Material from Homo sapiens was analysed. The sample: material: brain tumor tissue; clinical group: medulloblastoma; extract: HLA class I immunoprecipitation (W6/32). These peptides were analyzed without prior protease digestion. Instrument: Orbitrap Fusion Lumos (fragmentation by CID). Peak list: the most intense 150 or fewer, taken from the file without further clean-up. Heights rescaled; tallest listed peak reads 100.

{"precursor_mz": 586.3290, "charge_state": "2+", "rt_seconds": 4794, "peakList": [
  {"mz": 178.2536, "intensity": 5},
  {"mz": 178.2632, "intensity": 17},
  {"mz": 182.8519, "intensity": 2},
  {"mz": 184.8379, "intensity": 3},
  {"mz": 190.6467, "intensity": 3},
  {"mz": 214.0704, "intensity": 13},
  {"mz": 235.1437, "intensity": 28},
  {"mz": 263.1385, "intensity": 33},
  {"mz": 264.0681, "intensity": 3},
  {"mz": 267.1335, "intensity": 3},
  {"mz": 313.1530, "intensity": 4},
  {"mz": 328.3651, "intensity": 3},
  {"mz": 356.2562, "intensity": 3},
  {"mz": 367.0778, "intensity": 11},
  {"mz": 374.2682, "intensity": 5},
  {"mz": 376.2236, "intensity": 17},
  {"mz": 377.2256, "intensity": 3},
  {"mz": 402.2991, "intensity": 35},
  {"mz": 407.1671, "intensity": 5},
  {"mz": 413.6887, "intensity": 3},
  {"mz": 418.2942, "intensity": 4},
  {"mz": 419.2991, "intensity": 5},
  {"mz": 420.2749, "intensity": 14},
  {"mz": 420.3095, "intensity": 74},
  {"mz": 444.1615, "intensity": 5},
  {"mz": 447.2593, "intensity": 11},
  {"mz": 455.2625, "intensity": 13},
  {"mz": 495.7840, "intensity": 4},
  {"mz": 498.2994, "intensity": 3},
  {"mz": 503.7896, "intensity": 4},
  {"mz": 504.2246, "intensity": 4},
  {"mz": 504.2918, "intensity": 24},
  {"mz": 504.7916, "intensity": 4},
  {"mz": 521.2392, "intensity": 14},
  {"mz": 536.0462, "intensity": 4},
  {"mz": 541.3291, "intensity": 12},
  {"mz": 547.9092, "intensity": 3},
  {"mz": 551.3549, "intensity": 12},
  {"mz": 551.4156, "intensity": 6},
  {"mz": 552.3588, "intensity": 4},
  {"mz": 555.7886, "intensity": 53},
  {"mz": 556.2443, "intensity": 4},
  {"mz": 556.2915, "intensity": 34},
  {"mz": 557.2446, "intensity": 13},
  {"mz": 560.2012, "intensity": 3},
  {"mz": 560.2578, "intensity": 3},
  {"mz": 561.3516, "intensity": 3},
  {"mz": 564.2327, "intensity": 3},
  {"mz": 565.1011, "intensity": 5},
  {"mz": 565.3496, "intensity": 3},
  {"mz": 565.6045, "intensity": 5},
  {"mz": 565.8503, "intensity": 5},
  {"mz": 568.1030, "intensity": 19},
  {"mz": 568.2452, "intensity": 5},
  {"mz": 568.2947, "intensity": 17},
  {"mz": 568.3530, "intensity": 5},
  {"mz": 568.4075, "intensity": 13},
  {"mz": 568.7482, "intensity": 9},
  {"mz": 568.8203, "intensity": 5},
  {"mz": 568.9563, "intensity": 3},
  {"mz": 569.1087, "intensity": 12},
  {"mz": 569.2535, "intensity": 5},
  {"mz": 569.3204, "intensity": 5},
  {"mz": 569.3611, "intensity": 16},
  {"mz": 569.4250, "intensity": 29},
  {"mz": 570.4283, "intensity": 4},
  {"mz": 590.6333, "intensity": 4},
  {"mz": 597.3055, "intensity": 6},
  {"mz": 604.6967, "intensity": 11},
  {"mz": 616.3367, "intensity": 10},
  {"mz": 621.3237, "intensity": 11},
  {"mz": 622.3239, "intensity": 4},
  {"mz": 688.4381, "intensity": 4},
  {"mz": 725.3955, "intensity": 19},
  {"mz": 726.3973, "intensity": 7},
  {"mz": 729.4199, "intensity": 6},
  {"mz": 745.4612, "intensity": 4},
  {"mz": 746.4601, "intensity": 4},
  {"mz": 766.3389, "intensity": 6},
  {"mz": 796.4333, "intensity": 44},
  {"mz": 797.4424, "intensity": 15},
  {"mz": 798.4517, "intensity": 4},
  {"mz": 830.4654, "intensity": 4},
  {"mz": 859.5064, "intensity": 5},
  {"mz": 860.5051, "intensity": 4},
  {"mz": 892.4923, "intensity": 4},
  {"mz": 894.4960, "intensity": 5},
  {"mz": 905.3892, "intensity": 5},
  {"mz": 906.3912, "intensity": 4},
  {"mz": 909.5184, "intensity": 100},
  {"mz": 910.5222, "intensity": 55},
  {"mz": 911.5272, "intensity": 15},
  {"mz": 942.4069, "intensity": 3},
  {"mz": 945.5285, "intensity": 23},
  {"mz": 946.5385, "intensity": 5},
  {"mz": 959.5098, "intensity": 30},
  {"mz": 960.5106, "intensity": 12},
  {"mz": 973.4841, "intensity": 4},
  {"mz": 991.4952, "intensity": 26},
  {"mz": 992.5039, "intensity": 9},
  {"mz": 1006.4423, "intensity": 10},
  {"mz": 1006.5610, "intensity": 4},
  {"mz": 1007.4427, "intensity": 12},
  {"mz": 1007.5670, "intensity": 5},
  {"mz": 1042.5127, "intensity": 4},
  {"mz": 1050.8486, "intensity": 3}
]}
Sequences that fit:
#1 VYLAKLGNFF - firm
PTMs: none | Chemical formula: C59H86N12O13 | Calculated monoisotopic mass: 1170.6437 Da | Error: -0.2 ppm | Share of listed intensity explained: 34% | Cleavages seen: 8 of 9 | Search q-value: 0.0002 | Protein match: Ras GTPase-activating-like protein IQGAP1 (IQGAP1, P46940) | Residues: 76-85 | Organism: Homo sapiens | Observed mass: 1170.643 Da | Stretches of unproven order: V1-Y2
Peak assignments: y8 909.5184 | y8 13C 910.5222 | y7 796.4333 | b2 263.1385 | a2 235.1437 | y6 725.3955 | b3 376.2236 | y7 13C 797.4424 | y8 13C2 911.5272 | y8²⁺ 455.2625 | b4 447.2593 | y6 13C 726.3973 | y5 597.3055 | b8 859.5064 | b9 13C 1007.5670 | y2 313.1530 | y8-NH3 892.4923 | b7 745.4612 | b9 1006.5610 | b6 688.4381 | y7 13C2 798.4517 | b8 13C 860.5051 | b7 13C 746.4601 | b9²⁺ 503.7896 | b3 13C 377.2256